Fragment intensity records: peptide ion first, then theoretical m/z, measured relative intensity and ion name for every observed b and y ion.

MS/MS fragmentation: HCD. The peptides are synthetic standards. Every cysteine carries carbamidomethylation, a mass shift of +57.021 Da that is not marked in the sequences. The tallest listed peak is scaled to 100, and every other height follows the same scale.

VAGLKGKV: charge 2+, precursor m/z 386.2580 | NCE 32
```
672.440 100 "y7"
601.403 72 "y6"
336.724 46 "y7^2+"
431.298 41 "y4"
171.113 37 "b2"
303.203 24 "y3"
301.205 17 "y6^2+"
228.134 16 "b3"
118.086 11 "y1"
544.382 10 "y5"
654.430 9 "b7"
246.181 7 "y2"
327.719 3 "b7^2+"
341.218 3 "b4"
526.335 3 "b6"
272.694 2 "y5^2+"
```

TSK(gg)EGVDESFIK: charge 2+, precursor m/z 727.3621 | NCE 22
```
633.322 100 "y10^2+"
894.457 61 "y8"
1023.499 51 "y9"
560.267 28 "b4"
676.838 27 "y11^2+"
738.367 26 "y6"
431.225 25 "b3"
716.357 13 "b6"
147.113 12 "y1"
1307.611 11 "b11"
494.297 10 "y4"
623.340 8 "y5"
831.384 8 "b7"
960.427 8 "b8"
260.197 7 "y2"
189.087 5 "b2"
407.265 5 "y3"
1194.527 5 "b10"
837.435 4 "y7"
1047.459 4 "b9"
```

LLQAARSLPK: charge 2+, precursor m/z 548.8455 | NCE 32
```
853.525 100 "b8"
244.166 99 "y2"
870.516 84 "y8"
742.457 53 "y7"
435.761 44 "y8^2+"
492.303 37 "y9^2+"
740.441 23 "b7"
227.175 19 "b2"
147.113 17 "y1"
671.420 16 "y6"
983.600 9 "y9"
355.234 8 "b3"
370.724 5 "b7^2+"
600.383 5 "y5"
653.409 5 "b6"
```

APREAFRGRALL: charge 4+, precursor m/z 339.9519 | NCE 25
```
429.254 100 "y11^3+"
396.904 4 "y10^3+"
409.235 1 "b11^3+"
452.280 1 "y8^2+"
```

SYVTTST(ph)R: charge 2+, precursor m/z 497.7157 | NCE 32
```
251.103 100 "b2"
645.260 65 "y5"
744.329 58 "y6"
175.119 19 "y1"
544.213 19 "y4"
350.171 8 "b3"
443.165 4 "y3"
451.219 3 "b4"
```

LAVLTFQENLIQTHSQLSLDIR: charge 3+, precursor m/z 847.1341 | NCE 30
```
288.203 100 "y2"
185.128 70 "b2"
284.197 69 "b3"
1072.061 68 "y18^2+"
1021.537 40 "y17^2+"
1297.686 33 "y11"
931.521 32 "y8"
883.973 29 "y15^2+"
1169.627 25 "y10"
1128.603 24 "y19^2+"
819.452 21 "y14^2+"
948.003 21 "y16^2+"
1068.580 21 "y9"
603.346 19 "y5"
1410.770 15 "y12"
705.889 13 "y12^2+"
175.119 12 "y1"
716.430 10 "y6"
844.489 9 "y7"
1129.625 9 "b10"
397.281 8 "b4"
403.230 8 "y3"
498.329 8 "b5"
516.314 4 "y4"
649.347 4 "y11^2+"
585.317 2 "y10^2+"
```

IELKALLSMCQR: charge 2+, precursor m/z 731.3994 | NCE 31
```
978.486 100 "y8"
907.449 64 "y7"
243.134 61 "b2"
681.281 60 "y5"
794.365 57 "y6"
610.336 43 "y10^2+"
553.794 36 "y9^2+"
1106.581 27 "y9"
555.350 23 "b5"
175.119 16 "y1"
668.434 15 "b6"
356.218 14 "b3"
1219.665 14 "y10"
463.208 10 "y3"
594.249 10 "y4"
674.857 9 "y11^2+"
781.518 9 "b7"
484.313 8 "b4"
303.178 3 "y2"
```

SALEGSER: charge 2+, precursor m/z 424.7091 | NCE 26
```
577.258 100 "y5"
448.215 88 "y4"
690.342 71 "y6"
159.076 31 "b2"
345.674 28 "y6^2+"
272.160 17 "b3"
175.119 6 "y1"
391.194 5 "y3"
401.203 3 "b4"
761.379 3 "y7"
304.162 2 "y2"
381.193 1 "y7^2+"
```

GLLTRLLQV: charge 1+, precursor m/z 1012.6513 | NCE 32
```
895.572 100 "b8"
541.346 95 "b5"
284.197 47 "b3"
767.514 42 "b7"
385.245 26 "b4"
654.430 26 "b6"
628.414 21 "y5"
729.462 11 "y6"
```

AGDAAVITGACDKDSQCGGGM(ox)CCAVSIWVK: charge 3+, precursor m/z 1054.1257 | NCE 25
```
1338.571 100 "y24^2+"
1282.029 90 "y23^2+"
485.235 65 "b6"
386.167 58 "b5"
1231.505 56 "y22^2+"
1388.105 47 "y25^2+"
432.261 36 "y3"
632.377 32 "y5"
598.320 26 "b7"
1167.476 26 "y20^2+"
1423.624 16 "y26^2+"
1440.643 16 "y13"
699.367 14 "b8"
962.513 14 "y8"
315.130 13 "b4"
244.093 12 "b3"
1122.543 11 "y9"
147.113 10 "y1"
545.345 9 "y4"
1087.460 8 "y19^2+"
1720.727 7 "b17"
1326.600 6 "y11"
1600.674 6 "y14"
1777.748 6 "b18"
864.870 5 "y15^2+"
```